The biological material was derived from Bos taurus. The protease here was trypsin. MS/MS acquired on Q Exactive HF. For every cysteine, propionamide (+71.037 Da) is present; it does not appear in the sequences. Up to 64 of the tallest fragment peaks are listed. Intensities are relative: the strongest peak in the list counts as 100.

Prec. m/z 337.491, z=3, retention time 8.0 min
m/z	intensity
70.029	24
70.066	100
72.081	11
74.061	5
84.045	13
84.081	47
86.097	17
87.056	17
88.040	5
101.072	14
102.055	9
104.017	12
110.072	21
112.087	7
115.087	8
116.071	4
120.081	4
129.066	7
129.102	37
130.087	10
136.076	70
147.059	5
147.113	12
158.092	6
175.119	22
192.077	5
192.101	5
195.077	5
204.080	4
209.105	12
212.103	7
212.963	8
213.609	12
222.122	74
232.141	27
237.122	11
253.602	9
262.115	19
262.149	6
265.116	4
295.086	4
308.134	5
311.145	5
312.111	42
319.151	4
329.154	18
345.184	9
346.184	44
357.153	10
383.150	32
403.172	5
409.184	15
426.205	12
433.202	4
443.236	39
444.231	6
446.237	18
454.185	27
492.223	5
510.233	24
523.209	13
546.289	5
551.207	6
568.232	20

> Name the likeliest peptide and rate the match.
CHAANPNGR
P(correct): 99%

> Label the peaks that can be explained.
y1 at 175.119 | y2 at 232.141 | y3 at 346.184 | y4 at 443.236 | y4++ at 222.122 | b2 at 312.111 | b3 at 383.150 | b3++ at 192.077 | b4 at 454.185 | b5 at 568.232 | y1-NH3 at 158.092 | y3-NH3 at 329.154 | y4-NH3 at 426.205 | y4-NH3++ at 213.609 | b5-NH3 at 551.207 | a1 at 147.059 | int(HA) at 209.105 | int(NP) at 212.103 | immonium P at 70.066 | immonium N at 87.056 | immonium H at 110.072 | immonium R-NH3 at 112.087

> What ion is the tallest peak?
Peak m/z 70.066 -> immonium P: the immonium ion of proline.

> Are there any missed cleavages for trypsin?
Count: 0.

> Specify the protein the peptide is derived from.
Fibrinogen beta chain (FGB, P02676), residues 414 to 422.

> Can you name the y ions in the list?
y1, y2, y3 and y4.